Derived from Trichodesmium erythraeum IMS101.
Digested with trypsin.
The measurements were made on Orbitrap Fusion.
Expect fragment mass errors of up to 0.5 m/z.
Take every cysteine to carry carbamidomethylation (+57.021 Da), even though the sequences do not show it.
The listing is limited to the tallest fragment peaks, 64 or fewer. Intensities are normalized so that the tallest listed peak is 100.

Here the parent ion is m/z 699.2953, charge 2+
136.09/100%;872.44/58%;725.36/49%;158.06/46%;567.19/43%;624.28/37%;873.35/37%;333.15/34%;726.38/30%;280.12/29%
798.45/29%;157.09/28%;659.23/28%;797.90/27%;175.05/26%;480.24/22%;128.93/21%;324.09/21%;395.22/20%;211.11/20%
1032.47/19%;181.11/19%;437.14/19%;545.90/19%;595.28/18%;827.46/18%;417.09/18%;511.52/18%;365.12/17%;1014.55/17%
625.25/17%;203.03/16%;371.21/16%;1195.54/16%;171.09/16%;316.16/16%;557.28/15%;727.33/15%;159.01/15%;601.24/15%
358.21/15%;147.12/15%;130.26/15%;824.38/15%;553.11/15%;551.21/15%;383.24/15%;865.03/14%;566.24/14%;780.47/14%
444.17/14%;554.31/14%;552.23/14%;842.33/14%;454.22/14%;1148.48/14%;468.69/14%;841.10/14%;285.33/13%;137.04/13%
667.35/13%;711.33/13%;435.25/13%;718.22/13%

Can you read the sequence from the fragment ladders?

The precursor ion (m/z 699.2953, charge 2+) has a neutral mass of 1396.576 Da.

The y ladder begins at 19.018 (water plus a proton) and is read from the C-terminus:
y1 147.12: +128.10 = K/Q
y2 333.15: +186.03 = W
y3 480.24: +147.09 = F
y4 567.19: +86.95 = S
y5 624.28: +57.09 = G
y6 725.36: +101.08 = T
y7 872.44: +147.08 = F
y8 1032.47: +160.03 = C(+57.02)
y9 1195.54: +163.07 = Y
Beyond the last y ion, up to the whole peptide (MH+): 202.04 = a gap (could be A + M, or D + S, or T + T, in either order)

Together the steps give <gap 202.04>YCFTGSFW(K/Q), with each open stretch written as its mass.

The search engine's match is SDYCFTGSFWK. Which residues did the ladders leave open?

SD weighs 202.059, for the gap of 202.04.
The whole peptide comes to 1396.576 Da, against 1396.576 measured.

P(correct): 99%
Fragment matches:
- imm Y, 136.09
- y1, 147.12
- a2, 175.05
- b2, 203.03
- y2-NH3, 316.16
- y2, 333.15
- y3, 480.24
- y4, 567.19
- y5, 624.28
- y5 iso1, 625.25
- y6, 725.36
- y6 iso1, 726.38
- y7, 872.44
- y7 iso1, 873.35
- y8, 1032.47
- y9, 1195.54